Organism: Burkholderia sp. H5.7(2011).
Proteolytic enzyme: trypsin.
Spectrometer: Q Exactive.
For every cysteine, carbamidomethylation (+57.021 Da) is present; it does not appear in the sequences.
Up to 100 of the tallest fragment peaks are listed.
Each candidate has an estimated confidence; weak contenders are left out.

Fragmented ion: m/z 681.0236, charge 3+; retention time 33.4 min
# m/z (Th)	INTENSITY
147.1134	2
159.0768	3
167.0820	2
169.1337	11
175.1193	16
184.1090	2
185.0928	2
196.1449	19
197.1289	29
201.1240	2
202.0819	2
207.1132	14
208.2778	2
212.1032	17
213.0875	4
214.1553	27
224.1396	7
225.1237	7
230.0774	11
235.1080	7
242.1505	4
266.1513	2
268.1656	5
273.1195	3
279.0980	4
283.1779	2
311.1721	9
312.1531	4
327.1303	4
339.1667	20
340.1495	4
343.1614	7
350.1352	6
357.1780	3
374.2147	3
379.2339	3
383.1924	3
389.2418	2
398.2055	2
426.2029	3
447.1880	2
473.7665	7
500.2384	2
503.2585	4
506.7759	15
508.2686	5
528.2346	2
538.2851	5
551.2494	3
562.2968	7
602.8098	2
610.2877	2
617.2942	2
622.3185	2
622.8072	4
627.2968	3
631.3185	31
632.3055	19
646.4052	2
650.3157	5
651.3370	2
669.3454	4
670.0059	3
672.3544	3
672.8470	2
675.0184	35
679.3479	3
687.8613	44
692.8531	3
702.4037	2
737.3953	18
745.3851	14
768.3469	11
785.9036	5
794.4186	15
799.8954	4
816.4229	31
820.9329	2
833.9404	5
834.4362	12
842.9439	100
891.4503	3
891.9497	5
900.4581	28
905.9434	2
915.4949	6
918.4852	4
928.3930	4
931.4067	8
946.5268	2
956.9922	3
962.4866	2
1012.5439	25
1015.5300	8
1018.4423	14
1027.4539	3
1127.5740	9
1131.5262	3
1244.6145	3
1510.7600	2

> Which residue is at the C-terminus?
Arginine, symbol R.

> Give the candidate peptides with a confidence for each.
1. QIDPNVIGEEHYTITRR (secure, 99%)

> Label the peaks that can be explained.
* 175.1193 = y1
* 184.1090 = int. PN-CO
* 185.0928 = int. DP-CO
* 212.1032 = int. PN
* 213.0875 = int. DP
* 214.1553 = a2
* 224.1396 = b2-H2O
* 225.1237 = b2-NH3
* 242.1505 = b2
* 311.1721 = int. PNV
* 327.1303 = int. DPN
* 339.1667 = b3-H2O
* 340.1495 = b3-NH3
* 357.1780 = b3
* 426.2029 = int. DPNV
* 473.7665 = y7++
* 538.2851 = y8++
* 551.2494 = b5-NH3
* 562.2968 = y14+++
* 602.8098 = y9++
* 622.3185 = y10-H2O++
* 622.8072 = y10-NH3++
* 631.3185 = y10++
* 646.4052 = y5
* 650.3157 = b6-NH3
* 675.0184 = precursor-H2O+++
* 679.3479 = y11-NH3++
* 687.8613 = y11++
* 737.3953 = y12++
* 785.9036 = y13-NH3++
* 794.4186 = y13++
* 833.9404 = y14-H2O++
* 834.4362 = y14-NH3++
* 842.9439 = y14++
* 891.4503 = y15-H2O++
* 891.9497 = y15-NH3++
* 900.4581 = y15++
* 946.5268 = y7
* 956.9922 = y16++
* 1244.6145 = y10-NH3